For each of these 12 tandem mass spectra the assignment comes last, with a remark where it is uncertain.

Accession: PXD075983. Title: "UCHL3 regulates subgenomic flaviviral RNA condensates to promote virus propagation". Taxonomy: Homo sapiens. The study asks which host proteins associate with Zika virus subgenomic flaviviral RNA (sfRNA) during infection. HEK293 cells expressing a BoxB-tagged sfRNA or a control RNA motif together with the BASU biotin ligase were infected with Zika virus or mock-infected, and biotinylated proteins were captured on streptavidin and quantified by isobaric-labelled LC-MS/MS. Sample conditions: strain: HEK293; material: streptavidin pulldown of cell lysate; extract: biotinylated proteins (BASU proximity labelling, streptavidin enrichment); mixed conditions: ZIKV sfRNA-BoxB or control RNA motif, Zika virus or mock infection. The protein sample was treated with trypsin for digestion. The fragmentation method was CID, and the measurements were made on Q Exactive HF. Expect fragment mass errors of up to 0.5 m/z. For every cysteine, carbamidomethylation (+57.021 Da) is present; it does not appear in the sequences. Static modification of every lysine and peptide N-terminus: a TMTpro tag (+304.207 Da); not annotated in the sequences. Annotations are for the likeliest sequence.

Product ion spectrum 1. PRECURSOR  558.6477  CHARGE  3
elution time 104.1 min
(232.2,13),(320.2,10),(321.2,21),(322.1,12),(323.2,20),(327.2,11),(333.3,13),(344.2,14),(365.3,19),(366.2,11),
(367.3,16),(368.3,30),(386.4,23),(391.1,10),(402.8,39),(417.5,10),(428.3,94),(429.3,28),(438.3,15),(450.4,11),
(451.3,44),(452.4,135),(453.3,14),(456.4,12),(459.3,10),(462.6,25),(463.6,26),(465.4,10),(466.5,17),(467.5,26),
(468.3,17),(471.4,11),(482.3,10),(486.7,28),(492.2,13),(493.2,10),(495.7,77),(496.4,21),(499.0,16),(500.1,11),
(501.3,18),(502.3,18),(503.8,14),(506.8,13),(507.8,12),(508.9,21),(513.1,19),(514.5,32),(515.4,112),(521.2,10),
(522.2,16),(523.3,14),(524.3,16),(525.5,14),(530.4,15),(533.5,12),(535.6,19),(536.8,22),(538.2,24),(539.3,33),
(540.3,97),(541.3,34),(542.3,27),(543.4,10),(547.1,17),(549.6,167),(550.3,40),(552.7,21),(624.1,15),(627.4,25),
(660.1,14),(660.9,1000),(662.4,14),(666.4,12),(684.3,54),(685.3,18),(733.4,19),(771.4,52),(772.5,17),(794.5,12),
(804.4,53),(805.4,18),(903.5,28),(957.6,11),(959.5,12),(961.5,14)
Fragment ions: y4+ at 428.3; y6+ at 627.4; y7+ at 684.3; y8+ at 771.4; y8++ at 386.4; b4+ at 804.4; b5+ at 903.5; b5++ at 452.4; b6++ at 495.7; y5-NH3+ at 539.3; b6-H2O++ at 486.7; b7-H2O++ at 515.4; y4+ M+1 at 429.3; y7+ M+1 at 685.3; y8+ M+1 at 772.5; b4+ M+1 at 805.4
Proposed peptide: LWEAVSGAQPVGR 90%

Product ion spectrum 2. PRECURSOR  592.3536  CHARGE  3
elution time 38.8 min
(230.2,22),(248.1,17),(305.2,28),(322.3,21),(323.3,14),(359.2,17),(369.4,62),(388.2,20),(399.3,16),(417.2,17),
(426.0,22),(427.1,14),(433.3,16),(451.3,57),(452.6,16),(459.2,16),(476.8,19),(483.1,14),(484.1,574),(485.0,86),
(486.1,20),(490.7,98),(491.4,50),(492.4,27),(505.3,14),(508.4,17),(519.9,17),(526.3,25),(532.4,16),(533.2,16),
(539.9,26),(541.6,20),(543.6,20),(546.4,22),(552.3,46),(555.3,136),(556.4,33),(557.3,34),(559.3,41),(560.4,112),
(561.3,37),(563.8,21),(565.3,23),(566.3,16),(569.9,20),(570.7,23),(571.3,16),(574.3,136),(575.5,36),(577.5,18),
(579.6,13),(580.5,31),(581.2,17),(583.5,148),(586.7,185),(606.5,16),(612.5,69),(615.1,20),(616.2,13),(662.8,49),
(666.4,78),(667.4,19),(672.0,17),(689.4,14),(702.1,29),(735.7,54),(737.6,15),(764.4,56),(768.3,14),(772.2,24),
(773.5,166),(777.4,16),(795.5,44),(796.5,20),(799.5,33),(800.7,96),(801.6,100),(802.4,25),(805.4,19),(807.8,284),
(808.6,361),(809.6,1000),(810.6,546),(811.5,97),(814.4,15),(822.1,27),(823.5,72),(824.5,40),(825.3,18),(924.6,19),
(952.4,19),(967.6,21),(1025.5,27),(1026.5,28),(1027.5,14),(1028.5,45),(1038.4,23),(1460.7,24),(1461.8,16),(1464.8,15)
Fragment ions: y1+ at 451.3; y2+ at 552.3; y3+ at 666.4; y4+ at 795.5; y6+ at 1038.4; b1++ at 369.4; b3++ at 490.7; b4++ at 555.3; b5++ at 612.5; a2+ at 823.5; prec-H2O+++ at 586.7; y3+ M+1 at 667.4; y4+ M+1 at 796.5
Proposed peptide: KNEENTK 90%

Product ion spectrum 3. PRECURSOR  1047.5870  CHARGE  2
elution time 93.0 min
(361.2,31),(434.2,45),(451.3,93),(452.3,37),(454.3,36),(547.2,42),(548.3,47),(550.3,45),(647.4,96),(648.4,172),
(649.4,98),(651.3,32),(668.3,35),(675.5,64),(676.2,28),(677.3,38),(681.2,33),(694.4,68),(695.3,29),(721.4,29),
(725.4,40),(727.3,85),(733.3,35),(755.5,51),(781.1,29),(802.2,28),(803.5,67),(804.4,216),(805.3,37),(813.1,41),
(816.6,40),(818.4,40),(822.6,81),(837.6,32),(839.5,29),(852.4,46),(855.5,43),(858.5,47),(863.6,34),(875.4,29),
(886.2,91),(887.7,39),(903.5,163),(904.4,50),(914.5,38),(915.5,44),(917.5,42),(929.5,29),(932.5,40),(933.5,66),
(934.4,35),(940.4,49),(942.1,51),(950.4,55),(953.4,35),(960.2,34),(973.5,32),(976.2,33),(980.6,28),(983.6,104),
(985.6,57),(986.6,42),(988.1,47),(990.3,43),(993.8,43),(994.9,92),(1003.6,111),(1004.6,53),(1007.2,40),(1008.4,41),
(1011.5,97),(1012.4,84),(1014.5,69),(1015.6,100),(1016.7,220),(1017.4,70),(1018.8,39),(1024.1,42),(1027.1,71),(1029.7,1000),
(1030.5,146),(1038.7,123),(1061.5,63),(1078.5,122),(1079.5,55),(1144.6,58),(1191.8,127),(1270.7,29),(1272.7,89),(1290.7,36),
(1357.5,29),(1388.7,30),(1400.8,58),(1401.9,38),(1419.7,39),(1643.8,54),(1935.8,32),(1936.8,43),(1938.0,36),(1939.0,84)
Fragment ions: y1+ at 451.3; y3+ at 694.4; y4+ at 822.6; y5+ at 950.4; y6+ at 1078.5; y7+ at 1191.8; y8+ at 1290.7; y9+ at 1419.7; b3+ at 675.5; b4+ at 804.4; b5+ at 903.5; b6+ at 1016.7; b7+ at 1144.6; b8+ at 1272.7; b9+ at 1400.8; y3-NH3+ at 677.3; y5-H2O+ at 932.5; y5-NH3+ at 933.5; y6-NH3+ at 1061.5; a3+ at 647.4; a5+ at 875.4; prec-H2O++ at 1038.7; y1+ M+1 at 452.3; y3+ M+1 at 695.3; b4+ M+1 at 805.3; b5+ M+1 at 904.4; y5-NH3+ M+1 at 934.4; y6+ M+1 at 1079.5
Proposed peptide: ELQEVIQQQNEK 99%

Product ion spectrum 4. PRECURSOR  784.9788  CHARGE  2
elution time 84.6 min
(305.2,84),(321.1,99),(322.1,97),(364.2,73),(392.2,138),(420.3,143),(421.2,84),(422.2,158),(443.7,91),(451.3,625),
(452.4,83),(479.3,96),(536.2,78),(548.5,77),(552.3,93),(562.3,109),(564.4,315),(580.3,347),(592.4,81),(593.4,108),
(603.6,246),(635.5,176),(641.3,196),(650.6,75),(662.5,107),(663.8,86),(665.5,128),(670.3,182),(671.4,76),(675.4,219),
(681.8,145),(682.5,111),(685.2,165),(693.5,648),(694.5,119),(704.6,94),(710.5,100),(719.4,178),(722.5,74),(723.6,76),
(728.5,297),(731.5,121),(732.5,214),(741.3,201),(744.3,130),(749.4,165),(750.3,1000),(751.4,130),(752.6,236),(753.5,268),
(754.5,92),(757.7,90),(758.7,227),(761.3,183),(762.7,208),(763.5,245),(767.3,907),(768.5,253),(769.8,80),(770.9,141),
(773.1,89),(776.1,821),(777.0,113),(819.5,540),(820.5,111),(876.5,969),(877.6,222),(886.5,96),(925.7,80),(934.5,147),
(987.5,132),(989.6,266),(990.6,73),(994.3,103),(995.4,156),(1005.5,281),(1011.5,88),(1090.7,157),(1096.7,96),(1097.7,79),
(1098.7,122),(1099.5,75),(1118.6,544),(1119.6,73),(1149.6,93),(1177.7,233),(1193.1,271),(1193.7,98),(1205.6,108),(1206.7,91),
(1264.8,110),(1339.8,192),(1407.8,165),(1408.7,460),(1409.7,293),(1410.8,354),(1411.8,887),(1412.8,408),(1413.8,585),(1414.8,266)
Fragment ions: y2+ at 564.4; y3+ at 635.5; y4+ at 722.5; y5+ at 819.5; y6+ at 876.5; y7+ at 989.6; y8+ at 1090.7; y9+ at 1177.7; b1+ at 392.2; b2+ at 479.3; b3+ at 580.3; b4+ at 693.5; b5+ at 750.3; b7+ at 934.5; b8+ at 1005.5; b9+ at 1118.6; b3-H2O+ at 562.3; b4-H2O+ at 675.4; b8-H2O+ at 987.5; a1+ at 364.2; a3+ at 552.3; a4+ at 665.5; y1+ or a2+ at 451.3; prec-H2O++ at 776.1; b4+ M+1 at 694.5; b5+ M+1 at 751.4; y5+ M+1 at 820.5; y6+ M+1 at 877.6; y7+ M+1 at 990.6; b9+ M+1 at 1119.6
Proposed peptide: SSTLGPSALK 99%

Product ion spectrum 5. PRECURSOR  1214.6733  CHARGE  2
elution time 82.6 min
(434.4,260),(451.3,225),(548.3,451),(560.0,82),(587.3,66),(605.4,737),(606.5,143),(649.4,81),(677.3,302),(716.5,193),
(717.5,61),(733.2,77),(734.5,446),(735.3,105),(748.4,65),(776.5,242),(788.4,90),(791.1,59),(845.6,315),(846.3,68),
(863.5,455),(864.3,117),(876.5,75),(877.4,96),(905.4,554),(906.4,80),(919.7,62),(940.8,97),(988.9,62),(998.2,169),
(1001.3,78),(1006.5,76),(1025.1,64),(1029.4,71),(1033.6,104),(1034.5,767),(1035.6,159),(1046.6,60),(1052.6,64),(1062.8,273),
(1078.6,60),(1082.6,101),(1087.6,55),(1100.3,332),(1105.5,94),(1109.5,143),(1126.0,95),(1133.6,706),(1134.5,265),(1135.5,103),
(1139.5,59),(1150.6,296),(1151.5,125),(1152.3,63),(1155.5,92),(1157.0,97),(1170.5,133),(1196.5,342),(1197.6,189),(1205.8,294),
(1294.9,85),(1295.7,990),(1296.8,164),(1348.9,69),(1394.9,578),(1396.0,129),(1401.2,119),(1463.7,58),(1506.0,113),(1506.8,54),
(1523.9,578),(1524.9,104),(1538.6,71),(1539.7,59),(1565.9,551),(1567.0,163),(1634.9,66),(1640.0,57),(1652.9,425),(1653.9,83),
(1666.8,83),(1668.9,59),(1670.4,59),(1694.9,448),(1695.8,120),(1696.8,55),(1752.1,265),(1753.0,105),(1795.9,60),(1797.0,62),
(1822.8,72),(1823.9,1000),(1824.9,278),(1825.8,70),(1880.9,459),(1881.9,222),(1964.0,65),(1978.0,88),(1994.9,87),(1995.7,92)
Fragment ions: y1+ at 451.3; y3+ at 605.4; y4+ at 734.5; y5+ at 863.5; y6+ at 1295.7; y7+ at 1394.9; y8+ at 1523.9; y9+ at 1652.9; y10+ at 1752.1; y10++ at 876.5; y12++ at 998.2; b3+ at 677.3; b4+ at 776.5; b5+ at 905.4; b6+ at 1034.5; b7+ at 1133.6; b8+ at 1565.9; b9+ at 1694.9; b10+ at 1823.9; b12+ at 1978.0; y3-H2O+ at 587.3; y8-H2O+ at 1506.0; y9-H2O+ at 1634.9; a3+ at 649.4; a4+ at 748.4; a5+ at 877.4; a6+ at 1006.5; a10+ at 1795.9; b1+ or y1-NH3+ at 434.4; b2+ or y2+ at 548.3; b11+ or y11+ at 1880.9; prec-H2O++ at 1205.8; y3+ M+1 at 606.5; y4+ M+1 at 735.3; y5+ M+1 at 864.3; b5+ M+1 at 906.4; b6+ M+1 at 1035.6; b7+ M+1 at 1134.5; y6+ M+1 at 1296.8; y7+ M+1 at 1396.0; y8+ M+1 at 1524.9; b8+ M+1 at 1567.0; y9+ M+1 at 1653.9; b9+ M+1 at 1695.8; y10+ M+1 at 1753.0; b10+ M+1 at 1824.9
Proposed peptide: ENEVEEVKEEGPK 99%

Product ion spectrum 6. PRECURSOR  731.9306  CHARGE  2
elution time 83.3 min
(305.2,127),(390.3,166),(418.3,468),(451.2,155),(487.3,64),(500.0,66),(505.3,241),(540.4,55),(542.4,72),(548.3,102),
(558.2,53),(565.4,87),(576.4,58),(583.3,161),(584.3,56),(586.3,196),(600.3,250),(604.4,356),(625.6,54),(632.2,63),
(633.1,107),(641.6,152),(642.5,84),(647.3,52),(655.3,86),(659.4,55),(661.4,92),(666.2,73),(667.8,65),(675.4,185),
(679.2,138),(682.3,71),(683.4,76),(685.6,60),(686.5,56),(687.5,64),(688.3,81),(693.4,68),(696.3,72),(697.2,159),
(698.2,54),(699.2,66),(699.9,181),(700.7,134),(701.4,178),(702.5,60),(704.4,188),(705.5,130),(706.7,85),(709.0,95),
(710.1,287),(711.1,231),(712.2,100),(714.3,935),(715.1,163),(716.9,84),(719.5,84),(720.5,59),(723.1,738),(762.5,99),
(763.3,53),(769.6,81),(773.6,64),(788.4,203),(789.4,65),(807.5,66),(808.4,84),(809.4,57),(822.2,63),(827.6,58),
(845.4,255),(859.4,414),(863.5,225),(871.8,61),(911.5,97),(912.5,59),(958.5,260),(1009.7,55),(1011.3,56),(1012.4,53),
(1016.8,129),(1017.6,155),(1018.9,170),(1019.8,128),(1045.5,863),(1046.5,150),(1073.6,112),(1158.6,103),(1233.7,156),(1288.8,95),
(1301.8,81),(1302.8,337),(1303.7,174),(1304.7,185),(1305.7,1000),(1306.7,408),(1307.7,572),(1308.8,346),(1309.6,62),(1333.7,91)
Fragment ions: y5+ at 600.3; y6+ at 701.4; y7+ at 788.4; y8+ at 859.4; y9+ at 958.5; y10+ at 1045.5; b1+ at 418.3; b2+ at 505.3; b3+ at 604.4; b4+ at 675.4; b5+ at 762.5; b6+ at 863.5; b8+ at 1073.6; b10+ at 1288.8; y5-NH3+ at 583.3; y6-H2O+ at 683.4; b2-H2O+ at 487.3; b3-H2O+ at 586.3; b6-H2O+ at 845.4; a1+ at 390.3; a3+ at 576.4; a4+ at 647.3; prec-H2O++ at 723.1; y5-NH3+ M+1 at 584.3; y6+ M+1 at 702.5; b5+ M+1 at 763.3; y7+ M+1 at 789.4; y10+ M+1 at 1046.5
Proposed peptide: LSVASTPISQR 99%

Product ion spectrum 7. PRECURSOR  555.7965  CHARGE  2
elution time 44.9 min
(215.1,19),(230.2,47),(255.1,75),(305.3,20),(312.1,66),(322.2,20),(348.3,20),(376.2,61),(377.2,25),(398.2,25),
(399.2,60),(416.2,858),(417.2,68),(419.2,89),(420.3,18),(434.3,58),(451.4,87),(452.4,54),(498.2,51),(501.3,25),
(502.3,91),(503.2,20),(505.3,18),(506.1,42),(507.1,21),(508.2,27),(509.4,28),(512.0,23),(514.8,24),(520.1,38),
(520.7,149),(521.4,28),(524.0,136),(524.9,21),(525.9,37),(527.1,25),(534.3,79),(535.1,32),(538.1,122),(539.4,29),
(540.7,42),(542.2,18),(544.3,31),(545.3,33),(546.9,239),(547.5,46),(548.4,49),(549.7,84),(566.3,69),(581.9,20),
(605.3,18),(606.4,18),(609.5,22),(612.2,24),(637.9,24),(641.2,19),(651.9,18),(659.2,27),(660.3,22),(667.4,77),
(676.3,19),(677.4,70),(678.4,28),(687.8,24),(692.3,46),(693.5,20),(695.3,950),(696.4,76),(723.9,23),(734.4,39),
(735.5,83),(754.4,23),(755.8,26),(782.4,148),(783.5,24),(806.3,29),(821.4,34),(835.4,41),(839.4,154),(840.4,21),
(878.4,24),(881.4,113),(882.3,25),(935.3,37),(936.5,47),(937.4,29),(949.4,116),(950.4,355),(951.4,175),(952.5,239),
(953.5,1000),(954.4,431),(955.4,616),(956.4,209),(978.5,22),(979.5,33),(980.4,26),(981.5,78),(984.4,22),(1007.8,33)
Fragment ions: y4+ at 416.2; y5+ at 545.3; y6+ at 692.3; b1+ at 419.2; b2+ at 566.3; b3+ at 695.3; b4+ at 782.4; b5+ at 839.4; b6+ at 936.5; y2-NH3+ at 255.1; y3-NH3+ at 312.1; y4-H2O+ at 398.2; y4-NH3+ at 399.2; b2-H2O+ at 548.4; b3-H2O+ at 677.4; b5-H2O+ at 821.4; a3+ at 667.4; prec-H2O++ at 546.9; y4+ M+1 at 417.2; b1+ M+1 at 420.3; b3+ M+1 at 696.4; b4+ M+1 at 783.5; b5+ M+1 at 840.4; b6+ M+1 at 937.4
Proposed peptide: NFESGPR 99%

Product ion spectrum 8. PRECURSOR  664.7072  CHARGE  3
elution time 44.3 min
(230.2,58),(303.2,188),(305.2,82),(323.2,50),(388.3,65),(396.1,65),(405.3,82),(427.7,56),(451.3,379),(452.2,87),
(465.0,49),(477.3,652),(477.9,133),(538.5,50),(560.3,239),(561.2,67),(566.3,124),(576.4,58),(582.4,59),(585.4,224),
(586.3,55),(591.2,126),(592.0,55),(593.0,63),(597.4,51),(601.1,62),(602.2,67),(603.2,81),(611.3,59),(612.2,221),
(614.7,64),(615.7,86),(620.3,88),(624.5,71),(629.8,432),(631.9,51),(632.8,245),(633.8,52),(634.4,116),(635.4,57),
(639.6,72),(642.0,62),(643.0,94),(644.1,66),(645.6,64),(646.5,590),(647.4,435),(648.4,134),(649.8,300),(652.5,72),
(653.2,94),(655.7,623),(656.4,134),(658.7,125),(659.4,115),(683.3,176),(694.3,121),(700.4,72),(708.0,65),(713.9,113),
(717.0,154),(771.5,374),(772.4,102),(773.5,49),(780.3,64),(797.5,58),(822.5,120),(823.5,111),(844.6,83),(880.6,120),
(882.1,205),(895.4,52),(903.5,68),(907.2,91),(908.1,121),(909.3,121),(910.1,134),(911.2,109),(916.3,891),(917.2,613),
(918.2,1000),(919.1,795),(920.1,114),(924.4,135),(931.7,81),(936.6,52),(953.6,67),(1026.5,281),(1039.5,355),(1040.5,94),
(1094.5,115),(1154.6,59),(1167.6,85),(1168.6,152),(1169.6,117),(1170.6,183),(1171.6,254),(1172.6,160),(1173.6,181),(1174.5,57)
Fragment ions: y1+ at 451.3; y2+ at 566.3; y3+ at 694.3; y6+ at 1039.5; y7+ at 1154.6; b3+ at 953.6; b5++ at 585.4; b6++ at 649.8; b7++ at 713.9; b8++ at 771.5; b3-NH3+ at 936.6; y1+ M+1 at 452.2
Proposed peptide: KTDSEEQDK 99%

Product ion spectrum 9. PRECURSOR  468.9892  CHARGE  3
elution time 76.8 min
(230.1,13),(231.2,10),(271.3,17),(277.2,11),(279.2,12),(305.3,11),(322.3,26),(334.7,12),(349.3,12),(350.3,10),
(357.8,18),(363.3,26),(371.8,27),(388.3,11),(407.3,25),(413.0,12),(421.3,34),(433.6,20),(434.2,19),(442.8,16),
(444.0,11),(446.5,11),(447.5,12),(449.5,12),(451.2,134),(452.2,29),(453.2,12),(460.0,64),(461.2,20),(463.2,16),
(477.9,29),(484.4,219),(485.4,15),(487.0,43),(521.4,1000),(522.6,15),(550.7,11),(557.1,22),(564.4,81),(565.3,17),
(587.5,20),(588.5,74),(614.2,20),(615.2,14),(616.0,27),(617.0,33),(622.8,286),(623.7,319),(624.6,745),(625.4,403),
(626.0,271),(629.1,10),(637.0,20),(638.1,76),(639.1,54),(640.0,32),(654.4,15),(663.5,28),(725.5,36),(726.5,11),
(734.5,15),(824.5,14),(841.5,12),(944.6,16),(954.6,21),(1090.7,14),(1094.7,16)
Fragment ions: y1+ at 451.2; y2+ at 564.4; y3+ at 663.5; b4++ at 371.8; b5++ at 421.3; b6+ at 954.6; b6++ at 477.9; b4-NH3+ at 725.5; y1+ M+1 at 452.2; y2+ M+1 at 565.3; b4-NH3+ M+1 at 726.5
Proposed peptide: RPLAVLK 60%; else RPIAVIK 25%
The I/L forms fit the peaks equally well.

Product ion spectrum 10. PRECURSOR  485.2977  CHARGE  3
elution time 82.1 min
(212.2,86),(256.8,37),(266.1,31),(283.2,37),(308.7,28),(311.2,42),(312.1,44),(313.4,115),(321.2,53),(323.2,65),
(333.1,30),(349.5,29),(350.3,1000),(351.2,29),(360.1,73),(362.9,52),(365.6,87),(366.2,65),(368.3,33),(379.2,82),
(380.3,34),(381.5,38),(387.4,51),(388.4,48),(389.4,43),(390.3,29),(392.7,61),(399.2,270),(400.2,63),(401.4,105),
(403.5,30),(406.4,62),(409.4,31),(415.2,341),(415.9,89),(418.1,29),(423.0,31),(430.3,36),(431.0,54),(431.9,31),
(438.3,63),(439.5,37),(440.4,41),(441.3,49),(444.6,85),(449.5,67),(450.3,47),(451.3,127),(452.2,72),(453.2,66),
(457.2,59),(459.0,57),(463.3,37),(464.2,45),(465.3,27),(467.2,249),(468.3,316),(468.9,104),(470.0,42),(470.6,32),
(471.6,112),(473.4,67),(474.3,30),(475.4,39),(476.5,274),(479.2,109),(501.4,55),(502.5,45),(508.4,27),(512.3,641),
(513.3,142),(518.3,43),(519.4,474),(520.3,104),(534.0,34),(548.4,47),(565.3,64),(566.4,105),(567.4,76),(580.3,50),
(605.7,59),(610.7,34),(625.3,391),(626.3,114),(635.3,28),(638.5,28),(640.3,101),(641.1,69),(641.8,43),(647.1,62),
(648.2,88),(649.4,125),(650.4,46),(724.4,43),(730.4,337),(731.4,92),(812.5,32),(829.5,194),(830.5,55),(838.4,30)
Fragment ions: y2+ at 312.1; y3+ at 399.2; y4+ at 512.3; y5+ at 625.3; y5++ at 313.4; y6+ at 724.4; y7+ at 838.4; y8++ at 468.3; y9+++ at 350.3; b2+ at 519.4; b4+ at 730.4; b5+ at 829.5; b5++ at 415.2; b9++ at 640.3; y3+ M+1 at 400.2; y4+ M+1 at 513.3; b2+ M+1 at 520.3; y5+ M+1 at 626.3; b4+ M+1 at 731.4; b5+ M+1 at 830.5
Proposed peptide: TIPNVIISHR 99%

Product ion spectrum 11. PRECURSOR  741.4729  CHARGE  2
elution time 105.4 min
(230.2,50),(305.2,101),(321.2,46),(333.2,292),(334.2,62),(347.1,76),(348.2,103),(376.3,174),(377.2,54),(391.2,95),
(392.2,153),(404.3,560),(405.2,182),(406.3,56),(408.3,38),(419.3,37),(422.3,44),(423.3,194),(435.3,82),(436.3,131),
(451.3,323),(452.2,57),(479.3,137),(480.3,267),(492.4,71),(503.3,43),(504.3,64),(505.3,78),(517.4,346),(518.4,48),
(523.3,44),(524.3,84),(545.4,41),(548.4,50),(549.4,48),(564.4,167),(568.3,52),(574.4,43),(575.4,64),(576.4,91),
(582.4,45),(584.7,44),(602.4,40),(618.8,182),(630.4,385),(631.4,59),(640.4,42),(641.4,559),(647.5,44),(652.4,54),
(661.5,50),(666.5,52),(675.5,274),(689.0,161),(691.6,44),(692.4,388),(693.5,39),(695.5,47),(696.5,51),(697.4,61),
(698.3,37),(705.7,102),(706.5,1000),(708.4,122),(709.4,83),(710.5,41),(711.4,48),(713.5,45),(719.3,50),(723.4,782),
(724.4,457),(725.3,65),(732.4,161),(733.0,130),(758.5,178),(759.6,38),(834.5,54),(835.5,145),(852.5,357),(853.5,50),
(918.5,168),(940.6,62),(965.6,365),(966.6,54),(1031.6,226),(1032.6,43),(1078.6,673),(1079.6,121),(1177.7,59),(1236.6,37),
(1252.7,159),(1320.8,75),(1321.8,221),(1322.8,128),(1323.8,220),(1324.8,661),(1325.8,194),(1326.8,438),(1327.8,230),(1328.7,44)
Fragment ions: y1+ at 451.3; y2+ at 564.4; y4+ at 852.5; y5+ at 965.6; y6+ at 1078.6; b1+ at 404.3; b2+ at 517.4; b3+ at 630.4; b4+ at 758.5; b5+ at 918.5; b6+ at 1031.6; y4-H2O+ at 834.5; y4-NH3+ at 835.5; a1+ at 376.3; a3+ at 602.4; prec-H2O++ at 732.4; b1+ M+1 at 405.2; y1+ M+1 at 452.2; b2+ M+1 at 518.4; b3+ M+1 at 631.4; b4+ M+1 at 759.6; y4+ M+1 at 853.5; y5+ M+1 at 966.6; b6+ M+1 at 1032.6; y6+ M+1 at 1079.6
Proposed peptide: VLLQCLK 98%

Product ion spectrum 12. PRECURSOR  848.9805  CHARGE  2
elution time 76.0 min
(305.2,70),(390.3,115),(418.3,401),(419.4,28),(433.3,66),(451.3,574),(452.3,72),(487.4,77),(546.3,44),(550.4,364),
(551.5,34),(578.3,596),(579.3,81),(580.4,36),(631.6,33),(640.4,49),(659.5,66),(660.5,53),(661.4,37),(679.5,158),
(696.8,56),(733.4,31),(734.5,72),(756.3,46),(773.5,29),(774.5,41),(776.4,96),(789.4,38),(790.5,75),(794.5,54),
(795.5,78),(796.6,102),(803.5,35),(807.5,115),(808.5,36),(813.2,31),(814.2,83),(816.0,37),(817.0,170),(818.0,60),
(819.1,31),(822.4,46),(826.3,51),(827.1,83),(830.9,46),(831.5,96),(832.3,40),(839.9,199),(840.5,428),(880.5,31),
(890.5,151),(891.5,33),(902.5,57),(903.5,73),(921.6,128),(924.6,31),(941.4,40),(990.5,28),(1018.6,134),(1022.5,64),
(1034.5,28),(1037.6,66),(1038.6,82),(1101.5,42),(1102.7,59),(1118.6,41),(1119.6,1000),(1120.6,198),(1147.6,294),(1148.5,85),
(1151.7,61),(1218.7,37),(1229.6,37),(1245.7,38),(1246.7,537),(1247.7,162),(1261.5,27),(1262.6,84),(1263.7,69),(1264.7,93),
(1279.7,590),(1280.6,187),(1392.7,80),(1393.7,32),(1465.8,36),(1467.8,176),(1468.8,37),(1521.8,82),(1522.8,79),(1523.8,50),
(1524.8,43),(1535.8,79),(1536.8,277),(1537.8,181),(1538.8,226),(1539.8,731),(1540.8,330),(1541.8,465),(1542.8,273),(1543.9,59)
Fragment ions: y1+ at 451.3; y2+ at 550.4; y3+ at 679.5; y4+ at 807.5; y5+ at 921.6; y6+ at 1022.5; y7+ at 1119.6; y8+ at 1279.7; y8++ at 640.4; b1+ at 418.3; b2+ at 578.3; b4+ at 776.4; b5+ at 890.5; b6+ at 1018.6; b7+ at 1147.6; b8+ at 1246.7; y1-H2O+ at 433.3; y4-H2O+ at 789.4; y4-NH3+ at 790.5; y5-H2O+ at 903.5; y7-NH3+ at 1102.7; y8-NH3+ at 1262.6; b8-NH3+ at 1229.6; a1+ at 390.3; a6+ at 990.5; a8+ at 1218.7; prec-H2O++ at 839.9; b1+ M+1 at 419.4; y1+ M+1 at 452.3; y2+ M+1 at 551.5; b2+ M+1 at 579.3; y4+ M+1 at 808.5; b5+ M+1 at 891.5; y7+ M+1 at 1120.6; b7+ M+1 at 1148.5; b8+ M+1 at 1247.7; y8-NH3+ M+1 at 1263.7; y8+ M+1 at 1280.6
Proposed peptide: LCPTNQEVK 99%